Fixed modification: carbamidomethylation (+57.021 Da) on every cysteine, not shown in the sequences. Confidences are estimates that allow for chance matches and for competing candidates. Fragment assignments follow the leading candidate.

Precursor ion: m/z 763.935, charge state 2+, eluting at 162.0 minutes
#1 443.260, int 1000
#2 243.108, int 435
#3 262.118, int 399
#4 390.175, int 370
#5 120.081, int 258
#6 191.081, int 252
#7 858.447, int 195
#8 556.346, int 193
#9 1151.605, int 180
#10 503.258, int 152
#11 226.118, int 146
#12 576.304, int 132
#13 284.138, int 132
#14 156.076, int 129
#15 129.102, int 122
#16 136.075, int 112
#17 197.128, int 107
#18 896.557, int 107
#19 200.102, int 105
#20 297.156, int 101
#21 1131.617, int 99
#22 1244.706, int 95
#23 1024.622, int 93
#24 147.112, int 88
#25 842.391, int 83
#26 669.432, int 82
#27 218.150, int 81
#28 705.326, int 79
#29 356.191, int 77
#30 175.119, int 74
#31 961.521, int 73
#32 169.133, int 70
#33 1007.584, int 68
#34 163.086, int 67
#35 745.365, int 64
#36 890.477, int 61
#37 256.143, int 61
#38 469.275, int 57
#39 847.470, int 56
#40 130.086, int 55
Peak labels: 147.112 [y_1], 218.150 [y_2], 443.260 [y_4], 556.346 [y_5], 669.432 [y_6], 896.557 [y_8], 1024.622 [y_9], 243.108 [b_2], 390.175 [b_3], 503.258 [b_4], 745.365 [b_6], 858.447 [b_7], 129.102 [y_1-H2O], 130.086 [y_1-NH3], 1007.584 [y_9-NH3], 200.102 [internal-QA], 226.118 [internal-PQ], 297.156 [internal-PQA], 356.191 [internal-LQN], 469.275 [internal-LQNL], 120.081 [imm(F)]
Putative peptide: [+43.0058]-AQFLQNLLLPQAK
How sure: 0.99
Chemical formula: C70H115N19O19 | Monoisotopic mass: 1525.8617 Da | From protein: HAUS augmin-like complex subunit 5 (HAUS5, O94927) | Residues: 196-208 | Organism: Homo sapiens | Precursor neutral mass: 1525.855 Da

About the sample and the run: Taxonomy: Homo sapiens. Proteolysis was carried out with trypsin. Tandem mass spectra were obtained by HCD.